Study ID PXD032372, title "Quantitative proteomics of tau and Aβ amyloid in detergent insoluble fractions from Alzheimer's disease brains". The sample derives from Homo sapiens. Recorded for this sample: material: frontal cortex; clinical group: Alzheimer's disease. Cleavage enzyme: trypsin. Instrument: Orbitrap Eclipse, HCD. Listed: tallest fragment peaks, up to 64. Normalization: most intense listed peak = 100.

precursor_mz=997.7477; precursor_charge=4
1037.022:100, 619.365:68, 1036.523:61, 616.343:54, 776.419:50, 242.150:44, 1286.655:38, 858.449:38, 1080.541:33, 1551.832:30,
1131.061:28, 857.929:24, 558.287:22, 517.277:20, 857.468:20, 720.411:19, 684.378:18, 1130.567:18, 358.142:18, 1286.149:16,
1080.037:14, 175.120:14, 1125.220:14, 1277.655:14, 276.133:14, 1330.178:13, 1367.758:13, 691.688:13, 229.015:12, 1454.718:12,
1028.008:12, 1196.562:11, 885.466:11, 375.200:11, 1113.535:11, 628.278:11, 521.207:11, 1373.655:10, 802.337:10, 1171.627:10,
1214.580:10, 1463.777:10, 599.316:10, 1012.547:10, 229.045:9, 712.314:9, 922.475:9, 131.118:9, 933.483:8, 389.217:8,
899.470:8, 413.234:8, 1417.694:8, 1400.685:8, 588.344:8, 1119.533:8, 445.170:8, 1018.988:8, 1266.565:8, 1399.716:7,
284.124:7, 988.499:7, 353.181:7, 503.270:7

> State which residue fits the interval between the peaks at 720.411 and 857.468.
The gap amounts to 137.057; the matching residue is histidine (H) at residue mass 137.059.

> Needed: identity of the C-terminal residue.
Residue: arginine (R).

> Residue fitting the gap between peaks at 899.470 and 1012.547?
Observed 113.077, residue mass 113.084, matched to leucine or isoleucine (L/I).

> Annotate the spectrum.
175.120 = y1 +R | 619.365 = y5 | 720.411 = y6 +T | 857.468 = y7 +H | 1171.627 = y10 +NSL | 1367.758 = y12 +PV | 684.378 = y12²⁺ | 1551.832 = y14 +PS | 776.419 = y14²⁺ | 922.475 = y16²⁺ +EY | 1036.523 = y18²⁺ +PM | 1080.037 = y19²⁺ +S | 1130.567 = y20²⁺ +T | 1286.149 = y23²⁺ +PTL | 242.150 = b2 +LQ | 389.217 = b3 +F | 517.277 = b4 +Q | 616.343 = b5 +V | 899.470 = b8 +PEG | 1012.547 = b9 +L | 1417.694 = b13 | 1028.008 = y18-NH3²⁺ | 1277.655 = y23-NH3²⁺ | 1399.716 = y26-H2O²⁺ | 599.316 = b5-NH3 | 276.133 = internal QF | 284.124 = internal PEG | 358.142 = internal PME | 375.200 = internal FQV | 521.207 = internal PMEY | 628.278 = internal PEGLC(+57.02)A | 1037.022 = y18²⁺ isotope | 1080.541 = y19²⁺ isotope | 1131.061 = y20²⁺ isotope | 1286.655 = y23²⁺ isotope

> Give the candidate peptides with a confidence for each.
LQFQVPEGLC(+57.02)ASSPTLTSPMEYPSPVNSLHTPPLHR
P(correct): 99%

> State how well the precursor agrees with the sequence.
From the calculated m/z, 997.7487, an error of -1.1 ppm follows.

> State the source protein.
Protein-tyrosine kinase 2-beta (PTK2B, Q14289), residues 735 to 770.

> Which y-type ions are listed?
y1, y5, y6, y7, y10, y12, y14, y16, y18, y19, y20 and y23.

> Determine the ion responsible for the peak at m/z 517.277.
At m/z 517.277: b4, corresponding to the first 4 residues (LQFQ), charge 1+.